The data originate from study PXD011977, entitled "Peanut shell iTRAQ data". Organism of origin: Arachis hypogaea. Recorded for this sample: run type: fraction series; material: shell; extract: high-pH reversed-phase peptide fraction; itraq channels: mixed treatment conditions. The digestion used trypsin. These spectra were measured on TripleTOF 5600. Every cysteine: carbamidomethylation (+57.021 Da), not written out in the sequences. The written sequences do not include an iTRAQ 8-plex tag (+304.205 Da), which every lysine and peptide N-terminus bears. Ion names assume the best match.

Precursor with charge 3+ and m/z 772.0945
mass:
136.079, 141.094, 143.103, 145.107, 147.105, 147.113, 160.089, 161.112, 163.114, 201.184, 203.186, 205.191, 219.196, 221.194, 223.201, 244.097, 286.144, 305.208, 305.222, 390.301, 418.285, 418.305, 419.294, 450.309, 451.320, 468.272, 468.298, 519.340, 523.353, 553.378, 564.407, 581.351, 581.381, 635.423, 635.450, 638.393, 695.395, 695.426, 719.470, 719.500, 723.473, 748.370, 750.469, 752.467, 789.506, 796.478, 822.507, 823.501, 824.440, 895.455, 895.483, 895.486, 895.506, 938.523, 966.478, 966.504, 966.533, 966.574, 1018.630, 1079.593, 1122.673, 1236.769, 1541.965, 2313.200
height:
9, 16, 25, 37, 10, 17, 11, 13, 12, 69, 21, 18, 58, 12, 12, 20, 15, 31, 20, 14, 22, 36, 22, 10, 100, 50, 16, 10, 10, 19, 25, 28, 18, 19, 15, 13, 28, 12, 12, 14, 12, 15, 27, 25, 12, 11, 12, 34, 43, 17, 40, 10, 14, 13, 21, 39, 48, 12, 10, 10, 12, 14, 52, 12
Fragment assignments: y1 +K 451.320; y2 +I 564.407; y3 +A 635.450; y4 +D 750.469; b1 +Y 468.272; b2 +L 581.351; b3 +N 695.395; b4 +E 824.440; b5 +A 895.483; b6 +A 966.533; b7 +L 1079.593; a6 938.523
Leading candidate: YLNEAALGDANQDAIK (99%)
Monoisotopic mass: 2313.2426 Da | Matched intensity: 30% | Bond coverage: 11 of 15 | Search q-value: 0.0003 | Organism: Arachis hypogaea | Order taken from the database: G8-Q12